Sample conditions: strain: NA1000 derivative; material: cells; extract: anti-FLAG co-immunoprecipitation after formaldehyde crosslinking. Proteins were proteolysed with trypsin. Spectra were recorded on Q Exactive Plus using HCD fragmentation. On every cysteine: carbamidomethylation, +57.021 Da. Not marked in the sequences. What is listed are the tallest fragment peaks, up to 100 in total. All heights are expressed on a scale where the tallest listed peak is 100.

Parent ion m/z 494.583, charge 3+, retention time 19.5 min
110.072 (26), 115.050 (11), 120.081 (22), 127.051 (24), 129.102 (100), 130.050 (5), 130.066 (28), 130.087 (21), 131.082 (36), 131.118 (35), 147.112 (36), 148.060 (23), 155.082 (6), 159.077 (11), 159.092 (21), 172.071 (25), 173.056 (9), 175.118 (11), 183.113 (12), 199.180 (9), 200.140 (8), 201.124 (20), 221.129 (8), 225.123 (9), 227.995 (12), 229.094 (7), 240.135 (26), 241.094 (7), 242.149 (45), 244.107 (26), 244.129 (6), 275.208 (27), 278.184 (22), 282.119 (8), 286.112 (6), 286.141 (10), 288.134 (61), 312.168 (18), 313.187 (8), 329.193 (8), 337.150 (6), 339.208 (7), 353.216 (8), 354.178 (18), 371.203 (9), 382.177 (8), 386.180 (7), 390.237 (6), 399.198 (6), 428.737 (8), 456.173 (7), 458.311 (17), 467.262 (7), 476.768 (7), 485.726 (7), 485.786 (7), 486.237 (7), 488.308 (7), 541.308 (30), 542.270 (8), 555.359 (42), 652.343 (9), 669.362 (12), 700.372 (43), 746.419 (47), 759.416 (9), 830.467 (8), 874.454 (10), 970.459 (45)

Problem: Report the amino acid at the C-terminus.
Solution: It is lysine (K).

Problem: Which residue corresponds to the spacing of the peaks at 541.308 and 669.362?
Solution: The gap is 128.054, which matches glutamine (Q), residue mass 128.059.

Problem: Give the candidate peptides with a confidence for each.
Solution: GGGNLLGDEQSGHIK
Estimated probability: 99%

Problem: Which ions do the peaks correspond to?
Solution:
| m/z | ion |
|---|---|
| 147.112 | y1 |
| 541.308 | y5 |
| 669.362 | y6 |
| 970.459 | y9 |
| 485.726 | y9^2+ |
| 542.270 | y10^2+ |
| 115.050 | b2 |
| 172.071 | b3 |
| 286.112 | b4 |
| 399.198 | b5 |
| 129.102 | y1-H2O |
| 130.087 | y1-NH3 |
| 652.343 | y6-NH3 |
| 382.177 | b5-NH3 |
| 371.203 | a5 |
| 229.094 | internal-GGN |
| 282.119 | internal-SGH |
| 286.141 | internal-LGD |
| 110.072 | H immonium |

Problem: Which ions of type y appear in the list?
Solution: y1, y5, y6, y9 and y10.